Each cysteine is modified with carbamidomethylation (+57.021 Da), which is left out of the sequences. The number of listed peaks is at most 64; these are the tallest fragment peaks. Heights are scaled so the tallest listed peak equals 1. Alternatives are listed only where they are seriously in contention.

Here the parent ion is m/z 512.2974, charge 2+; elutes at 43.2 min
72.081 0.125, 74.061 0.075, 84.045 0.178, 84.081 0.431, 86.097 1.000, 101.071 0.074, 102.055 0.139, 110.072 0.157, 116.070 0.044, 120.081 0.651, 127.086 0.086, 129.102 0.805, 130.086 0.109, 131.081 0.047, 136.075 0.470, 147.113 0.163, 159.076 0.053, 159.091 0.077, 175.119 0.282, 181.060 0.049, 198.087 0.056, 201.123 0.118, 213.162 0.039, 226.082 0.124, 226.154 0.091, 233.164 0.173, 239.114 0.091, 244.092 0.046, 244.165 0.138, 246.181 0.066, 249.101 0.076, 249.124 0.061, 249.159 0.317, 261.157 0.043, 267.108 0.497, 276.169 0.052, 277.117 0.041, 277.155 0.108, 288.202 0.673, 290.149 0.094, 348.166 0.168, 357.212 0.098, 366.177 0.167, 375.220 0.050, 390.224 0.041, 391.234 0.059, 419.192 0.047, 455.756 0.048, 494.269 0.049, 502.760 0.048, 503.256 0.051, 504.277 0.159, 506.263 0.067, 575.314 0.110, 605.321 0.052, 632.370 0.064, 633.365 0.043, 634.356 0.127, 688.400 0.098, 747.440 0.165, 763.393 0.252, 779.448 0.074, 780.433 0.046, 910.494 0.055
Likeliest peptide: LYIKDFPK
How sure: 0.99
Elemental formula: C51H78N10O12
Monoisotopic mass: 1022.5801 Da
Mass error: +0.2 ppm
Matched intensity: 52%
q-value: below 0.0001
Protein match: RRM domain-containing protein (DPMN_128758, A0A9D4H026)
Order taken from the database: none
Interpreted peaks: 147.113 [y1]; 244.165 [y2]; 391.234 [y3]; 506.263 [y4]; 634.356 [y5]; 747.440 [y6]; 910.494 [y7]; 455.756 [y7^2+]; 277.155 [b2]; 633.365 [b5]; 780.433 [b6]; 129.102 [y1-H2O]; 130.086 [y1-NH3]; 226.154 [y2-H2O]; 763.393 [b6-NH3]; 249.159 [a2]; 357.212 [internal-IKD]; 84.081 [Imm-K-NH3]; 86.097 [Imm-L/I]; 120.081 [Imm-F]; 136.075 [Imm-Y]

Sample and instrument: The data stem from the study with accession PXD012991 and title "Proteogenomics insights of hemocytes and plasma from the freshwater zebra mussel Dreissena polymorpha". Taxon: Dreissena polymorpha. Protein digestion was performed with trypsin. Instrument = Q Exactive.